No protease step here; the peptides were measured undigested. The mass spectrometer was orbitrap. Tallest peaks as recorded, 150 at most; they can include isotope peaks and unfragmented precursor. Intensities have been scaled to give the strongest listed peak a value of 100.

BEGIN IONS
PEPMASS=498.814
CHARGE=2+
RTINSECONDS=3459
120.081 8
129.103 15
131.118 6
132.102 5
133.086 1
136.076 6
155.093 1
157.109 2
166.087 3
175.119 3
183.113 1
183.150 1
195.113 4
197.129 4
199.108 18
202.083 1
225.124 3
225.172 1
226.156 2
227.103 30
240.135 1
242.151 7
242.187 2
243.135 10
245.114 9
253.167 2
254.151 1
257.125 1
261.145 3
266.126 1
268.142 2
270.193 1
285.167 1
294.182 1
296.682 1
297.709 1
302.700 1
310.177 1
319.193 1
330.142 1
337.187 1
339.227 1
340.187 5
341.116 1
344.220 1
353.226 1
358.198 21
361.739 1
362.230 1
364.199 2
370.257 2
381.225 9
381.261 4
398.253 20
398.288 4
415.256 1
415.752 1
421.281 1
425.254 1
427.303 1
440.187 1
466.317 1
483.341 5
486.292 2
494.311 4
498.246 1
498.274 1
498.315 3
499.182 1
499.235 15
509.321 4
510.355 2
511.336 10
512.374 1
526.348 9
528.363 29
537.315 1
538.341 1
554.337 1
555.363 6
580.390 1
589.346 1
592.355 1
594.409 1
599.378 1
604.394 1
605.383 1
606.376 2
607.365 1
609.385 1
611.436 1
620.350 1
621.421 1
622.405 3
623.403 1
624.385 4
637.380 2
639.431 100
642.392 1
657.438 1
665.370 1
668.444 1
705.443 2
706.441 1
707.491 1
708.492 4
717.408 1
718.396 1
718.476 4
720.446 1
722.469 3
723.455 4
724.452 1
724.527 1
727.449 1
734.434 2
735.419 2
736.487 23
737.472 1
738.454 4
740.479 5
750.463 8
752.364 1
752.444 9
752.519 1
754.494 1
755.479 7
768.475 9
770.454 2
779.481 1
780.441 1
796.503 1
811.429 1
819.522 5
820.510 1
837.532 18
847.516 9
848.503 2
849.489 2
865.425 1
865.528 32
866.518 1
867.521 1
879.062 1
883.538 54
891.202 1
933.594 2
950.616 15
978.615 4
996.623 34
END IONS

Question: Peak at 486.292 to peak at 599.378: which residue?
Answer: The step is 113.086; leucine or isoleucine (L/I) has residue mass 113.084 and matches it.

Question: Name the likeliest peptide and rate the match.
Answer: LQRLKPEI, probability 0.99

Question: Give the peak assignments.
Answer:
132.102  y1
199.108  PE-CO internal
225.124  b2-NH3
226.156  KP internal
227.103  PE internal
242.151  b2
242.187  LK internal
243.135  y2-H2O
261.145  y2
270.193  RL internal
285.167  QR internal
340.187  y3-H2O
358.198  y3
370.257  a3
381.225  b3-NH3
398.253  b3
398.288  RLK internal
483.341  a4
486.292  y4
494.311  b4-NH3
511.336  b4
526.348  QRLK internal
599.378  y5
611.436  a5
621.421  b5-H2O
622.405  b5-NH3
639.431  b5
708.492  a6
718.476  b6-H2O
736.487  b6
737.472  y6-H2O
738.454  y6-NH3
755.479  y6
837.532  a7
847.516  b7-H2O
848.503  b7-NH3
865.528  b7
866.518  y7-NH3
867.521  y7-NH3 M+1
883.538  y7
996.623  parent